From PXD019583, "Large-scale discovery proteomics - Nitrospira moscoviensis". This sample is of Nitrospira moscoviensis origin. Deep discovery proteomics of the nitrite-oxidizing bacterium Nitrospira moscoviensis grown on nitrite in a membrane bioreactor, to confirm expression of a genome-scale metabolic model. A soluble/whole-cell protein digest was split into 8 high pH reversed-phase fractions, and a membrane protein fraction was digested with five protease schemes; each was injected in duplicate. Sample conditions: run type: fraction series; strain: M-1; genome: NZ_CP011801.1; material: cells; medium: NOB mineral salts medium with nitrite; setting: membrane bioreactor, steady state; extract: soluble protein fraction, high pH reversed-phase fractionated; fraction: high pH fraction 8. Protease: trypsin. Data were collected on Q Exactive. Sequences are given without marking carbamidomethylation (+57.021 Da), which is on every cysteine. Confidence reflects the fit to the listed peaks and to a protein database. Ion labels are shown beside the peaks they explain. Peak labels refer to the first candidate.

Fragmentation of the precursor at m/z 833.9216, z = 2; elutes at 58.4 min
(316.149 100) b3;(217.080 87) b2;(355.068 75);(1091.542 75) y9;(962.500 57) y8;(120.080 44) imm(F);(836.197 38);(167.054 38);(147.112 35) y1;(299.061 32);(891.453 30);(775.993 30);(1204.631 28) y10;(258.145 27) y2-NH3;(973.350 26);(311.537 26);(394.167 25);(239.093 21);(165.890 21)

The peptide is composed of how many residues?
The peptide is 14 residues long.

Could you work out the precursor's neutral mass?
With 1.00728 as the proton mass, (m/z − 1.00728) × 2 = 1665.829 Da.

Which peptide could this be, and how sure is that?
1) TDVFLEATRPDFQK | 0.99

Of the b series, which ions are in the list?
b2 and b3.